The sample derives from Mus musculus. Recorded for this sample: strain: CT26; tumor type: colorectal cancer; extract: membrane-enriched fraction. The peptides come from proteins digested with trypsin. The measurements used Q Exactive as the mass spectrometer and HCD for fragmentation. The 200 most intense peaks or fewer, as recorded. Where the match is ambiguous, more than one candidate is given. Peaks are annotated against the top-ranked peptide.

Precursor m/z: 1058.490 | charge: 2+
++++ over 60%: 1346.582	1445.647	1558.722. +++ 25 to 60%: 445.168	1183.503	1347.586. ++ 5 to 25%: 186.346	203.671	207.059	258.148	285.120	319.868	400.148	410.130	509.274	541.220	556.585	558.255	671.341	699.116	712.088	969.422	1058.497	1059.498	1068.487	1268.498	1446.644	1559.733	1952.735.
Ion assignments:
y4: 509.274
y8: 969.422
y9: 1068.487
y10: 1183.503
y11: 1346.582
y12: 1445.647
y13: 1558.722
b5: 445.168
b6: 558.255
b7: 671.341
y2-NH3: 258.148
b6-NH3: 541.220
p++: 1058.497
y11 isotope: 1347.586
y12 isotope: 1446.644
y13 isotope: 1559.733
Peptide: DSNGAILVYDVTDEDSFQK
Certainty: fairly confident
Modifications: none
Monoisotopic mass: 2114.9644 Da
Explained intensity: 74%
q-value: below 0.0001
Protein match: Ras-related protein Rab-21 (Rab21, P35282)
Residues: 89-107
Organism: Mus musculus
Neutral mass: 2114.965 Da
Order not fixed by the main ion series: D1-A5, T12-D15, S16-K19